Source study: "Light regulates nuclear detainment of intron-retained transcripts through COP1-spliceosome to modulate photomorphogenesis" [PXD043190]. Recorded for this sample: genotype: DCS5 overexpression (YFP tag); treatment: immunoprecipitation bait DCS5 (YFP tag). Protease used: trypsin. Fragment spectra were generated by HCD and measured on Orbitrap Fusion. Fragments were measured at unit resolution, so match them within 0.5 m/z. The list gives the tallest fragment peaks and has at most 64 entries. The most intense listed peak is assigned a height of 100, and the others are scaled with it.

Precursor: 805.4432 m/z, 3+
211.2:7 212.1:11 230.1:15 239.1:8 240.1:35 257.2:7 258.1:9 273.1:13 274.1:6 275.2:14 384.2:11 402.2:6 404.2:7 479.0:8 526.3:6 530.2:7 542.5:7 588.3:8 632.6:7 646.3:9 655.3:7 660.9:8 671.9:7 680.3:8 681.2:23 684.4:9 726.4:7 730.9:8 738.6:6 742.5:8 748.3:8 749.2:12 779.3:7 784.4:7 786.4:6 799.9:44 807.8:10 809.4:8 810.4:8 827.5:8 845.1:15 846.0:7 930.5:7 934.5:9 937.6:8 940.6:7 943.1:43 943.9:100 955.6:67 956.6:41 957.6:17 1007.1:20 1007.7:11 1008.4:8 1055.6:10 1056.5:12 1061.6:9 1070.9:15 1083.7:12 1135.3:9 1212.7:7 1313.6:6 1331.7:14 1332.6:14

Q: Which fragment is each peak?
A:
275.2  y2
404.2  y3
646.3  y5
955.6  y8
1083.7  y9
542.5  y9^2+
1212.7  y10
680.3  y11^2+
845.1  y14^2+
943.1  y16^2+
1007.1  y17^2+
748.3  y19^3+
402.2  b4
726.4  b7
827.5  b8
940.6  b9
1055.6  b10
1331.7  b12
257.2  y2-H2O
937.6  y8-H2O
384.2  b4-H2O
809.4  b8-H2O
810.4  b8-NH3
1313.6  b12-H2O
1061.6  b19-H2O^2+
934.5  y16-NH3^2+ or y16-H2O^2+
1070.9  b19^2+ or y18^2+
799.9  precursor-H2O^3+
956.6  y8 isotope
1332.6  b12 isotope

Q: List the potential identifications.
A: GDTQKPVTLDFEKPLVELEKK
Confidence: 0.99